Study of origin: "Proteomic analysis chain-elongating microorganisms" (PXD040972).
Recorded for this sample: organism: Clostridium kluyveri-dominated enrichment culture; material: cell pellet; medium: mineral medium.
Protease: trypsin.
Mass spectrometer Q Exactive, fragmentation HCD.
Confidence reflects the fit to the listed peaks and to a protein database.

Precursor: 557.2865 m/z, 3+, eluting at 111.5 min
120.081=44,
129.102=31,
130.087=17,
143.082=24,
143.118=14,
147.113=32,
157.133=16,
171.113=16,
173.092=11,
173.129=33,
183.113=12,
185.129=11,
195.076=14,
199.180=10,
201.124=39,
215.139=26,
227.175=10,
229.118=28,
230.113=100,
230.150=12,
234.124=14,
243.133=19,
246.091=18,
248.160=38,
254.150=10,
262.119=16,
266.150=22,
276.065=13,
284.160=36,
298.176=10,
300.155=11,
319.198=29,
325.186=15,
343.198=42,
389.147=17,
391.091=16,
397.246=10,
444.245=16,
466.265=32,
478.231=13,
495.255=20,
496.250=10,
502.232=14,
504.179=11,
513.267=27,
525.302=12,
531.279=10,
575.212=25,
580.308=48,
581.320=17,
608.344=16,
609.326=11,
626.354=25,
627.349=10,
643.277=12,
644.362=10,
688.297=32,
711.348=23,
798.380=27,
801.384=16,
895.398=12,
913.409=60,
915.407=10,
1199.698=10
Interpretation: TQLTSILDSMNFATK (confidence 99%)
Molecular formula: C72H120N18O25S
Calculated mass: 1668.8393 Da
Mass error: -1.0 ppm
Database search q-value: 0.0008
Peak annotations: 147.11 [y1]; 248.16 [y2]; 319.20 [y3]; 466.27 [y4]; 580.31 [y5]; 711.35 [y6]; 798.38 [y7]; 913.41 [y8]; 230.11 [b2]; 343.20 [b3]; 444.25 [b4]; 531.28 [b5]; 644.36 [b6]; 129.10 [y1-H2O]; 130.09 [y1-NH3]; 230.15 [y2-H2O]; 895.40 [y8-H2O]; 325.19 [b3-H2O]; 513.27 [b5-H2O]; 626.35 [b6-H2O]; 173.09 [int. AT]; 173.13 [int. SI-CO]; 183.11 [int. SI-H2O]; 199.18 [int. IL-CO]; 201.12 [int. SI]; 215.14 [int. LT]; 227.18 [int. IL]; 229.12 [int. LD]; 234.12 [int. NF-CO]; 246.09 [int. MN]; 262.12 [int. NF]; 120.08 [F immonium]